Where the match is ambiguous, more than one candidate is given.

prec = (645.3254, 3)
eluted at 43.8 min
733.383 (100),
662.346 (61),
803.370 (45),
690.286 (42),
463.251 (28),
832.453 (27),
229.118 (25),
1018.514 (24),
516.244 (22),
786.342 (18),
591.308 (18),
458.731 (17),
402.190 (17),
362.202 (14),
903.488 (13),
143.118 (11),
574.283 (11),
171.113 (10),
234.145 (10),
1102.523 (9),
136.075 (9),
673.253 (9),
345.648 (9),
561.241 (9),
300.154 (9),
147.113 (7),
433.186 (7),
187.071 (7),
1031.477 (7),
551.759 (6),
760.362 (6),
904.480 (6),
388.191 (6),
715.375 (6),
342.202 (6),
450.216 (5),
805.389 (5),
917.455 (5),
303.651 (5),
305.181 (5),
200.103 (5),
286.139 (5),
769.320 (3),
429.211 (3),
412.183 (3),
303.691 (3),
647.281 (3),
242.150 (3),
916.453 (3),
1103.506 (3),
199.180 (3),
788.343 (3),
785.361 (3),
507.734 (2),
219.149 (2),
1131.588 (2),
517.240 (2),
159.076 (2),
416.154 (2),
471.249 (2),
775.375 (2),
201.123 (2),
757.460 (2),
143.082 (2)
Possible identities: {"(+43.01)-M(+15.99)NKQELIDAVAAQTGASK": "about even, 45%", "M(+15.99)NK(+43.01)QELIDAVAAQTGASK": "about even, 40%"}
Source protein: Bacterial DNA-binding family protein (hupB, A0A081V8L5)
Measured neutral mass: 1932.954 Da
Peaks accounted for under the best match:
y8 733.383
y7 662.346
b6 803.370
b5 690.286
y5 463.251
y9 832.453
internal ID 229.118
y11 1018.514
b8^2 516.244
b6-NH3 786.342
y6 591.308
b7^2 458.731
b6^2 402.190
y4 362.202
y10 903.488
internal AV-CO 143.118
y6-NH3 574.283
internal AV 171.113
y2 234.145
b9 1102.523
b5^2 345.648
b4 561.241
internal IDA 300.154
y1 147.113
b3 433.186
internal DA 187.071
b8 1031.477
b9^2 551.759
y8-H2O 715.375
internal LID 342.202
b7-NH3^2 450.216
y3 305.181
internal AQ 200.103
internal DAV 286.139
internal AVA 242.150
b7 916.453
b6-H2O 785.361
b8-NH3^2 507.734
internal TG 159.076
a6 775.375
internal ID-CO 201.123
internal AA 143.082

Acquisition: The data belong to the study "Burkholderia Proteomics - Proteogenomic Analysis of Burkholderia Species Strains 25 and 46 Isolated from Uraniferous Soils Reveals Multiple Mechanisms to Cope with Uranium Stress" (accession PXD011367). The analysed material came from Burkholderia sp. H5.7(2011). Sample details: strain: SRS-46; genome: SAMN08567954; material: cells; treatment: untreated (no uranium); dose: 0 µM uranium; time: 1 day; medium: 4 M medium with 0.04% yeast extract. The proteins were cleaved with trypsin. Run on Q Exactive.